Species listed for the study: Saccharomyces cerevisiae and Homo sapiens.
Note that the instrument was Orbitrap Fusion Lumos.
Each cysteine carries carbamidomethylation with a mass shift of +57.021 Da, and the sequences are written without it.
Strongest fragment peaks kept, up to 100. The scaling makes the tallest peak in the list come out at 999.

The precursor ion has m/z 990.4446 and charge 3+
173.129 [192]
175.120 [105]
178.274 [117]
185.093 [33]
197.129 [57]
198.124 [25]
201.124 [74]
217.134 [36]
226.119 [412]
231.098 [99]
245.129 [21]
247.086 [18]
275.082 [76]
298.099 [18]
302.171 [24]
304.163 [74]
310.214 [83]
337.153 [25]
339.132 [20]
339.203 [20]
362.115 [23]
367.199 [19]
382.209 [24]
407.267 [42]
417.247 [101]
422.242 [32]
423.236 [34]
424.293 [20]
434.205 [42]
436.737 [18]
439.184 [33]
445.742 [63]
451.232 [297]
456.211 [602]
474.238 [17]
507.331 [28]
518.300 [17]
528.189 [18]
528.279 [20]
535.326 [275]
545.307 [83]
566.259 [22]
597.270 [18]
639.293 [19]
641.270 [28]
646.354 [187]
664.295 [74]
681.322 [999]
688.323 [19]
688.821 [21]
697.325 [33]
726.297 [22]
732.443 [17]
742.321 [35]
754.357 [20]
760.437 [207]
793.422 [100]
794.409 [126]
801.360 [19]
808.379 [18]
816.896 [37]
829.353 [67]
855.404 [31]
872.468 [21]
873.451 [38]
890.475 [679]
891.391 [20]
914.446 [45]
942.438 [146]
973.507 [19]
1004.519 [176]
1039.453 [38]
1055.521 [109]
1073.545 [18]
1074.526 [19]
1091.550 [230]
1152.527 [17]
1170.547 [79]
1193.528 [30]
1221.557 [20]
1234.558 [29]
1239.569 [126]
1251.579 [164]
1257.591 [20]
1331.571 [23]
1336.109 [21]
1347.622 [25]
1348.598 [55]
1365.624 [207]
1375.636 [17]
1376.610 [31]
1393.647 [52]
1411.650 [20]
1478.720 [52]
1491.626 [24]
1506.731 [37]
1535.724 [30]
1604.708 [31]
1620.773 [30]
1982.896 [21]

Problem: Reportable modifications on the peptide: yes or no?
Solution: Yes. To be listed: phosphorylation on S11.

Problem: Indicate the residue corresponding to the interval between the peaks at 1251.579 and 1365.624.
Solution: The separation is 114.045, consistent with asparagine (N) at residue mass 114.043.

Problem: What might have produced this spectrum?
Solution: SLTTECHLLDS[+79.9663]PGLNCSNPFTQLER
Assignment confidence: 0.99

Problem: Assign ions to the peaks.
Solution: 175.120: y1 | 304.163: y2 | 417.247: y3 | 545.307: y4 | 646.354: y5 | 793.422: y6 | 890.475: y7 | 445.742: y7++ | 1004.519: y8 | 1091.550: y9 | 1251.579: y10 | 1365.624: y11 | 1478.720: y12 | 1535.724: y13 | 816.896: y14++ | 201.124: b2 | 302.171: b3 | 829.353: b7 | 942.438: b8 | 1055.521: b9 | 1170.547: b10 | 1491.626: b13 | 1604.708: b14 | 872.468: y7-H2O | 873.451: y7-NH3 | 436.737: y7-H2O++ | 1073.545: y9-H2O | 1074.526: y9-NH3 | 1234.558: y10-NH3 | 1347.622: y11-H2O | 1348.598: y11-NH3 | 808.379: y14-NH3++ | 891.391: y15-H2O++ | 1336.109: y23-H3PO4++ | 1239.569: b11-H3PO4 | 1393.647: b13-H3PO4 | 697.325: b13-H3PO4++ | 1506.731: b14-H3PO4 | 1620.773: b15-H3PO4 | 173.129: a2 | 801.360: a7 | 914.446: a8 | 217.134: int PF-CO | 231.098: int TE | 245.129: int PF | 247.086: int NC-CO | 275.082: int NC | 298.099: int CH | 362.115: int NCS | 382.209: int PGLN | 474.238: int PFTQ | 528.189: int TECH

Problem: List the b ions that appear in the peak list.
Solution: b2, b3, b7, b8, b9, b10, b13 and b14.

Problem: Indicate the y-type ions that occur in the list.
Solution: y1, y2, y3, y4, y5, y6, y7, y8, y9, y10, y11, y12, y13 and y14.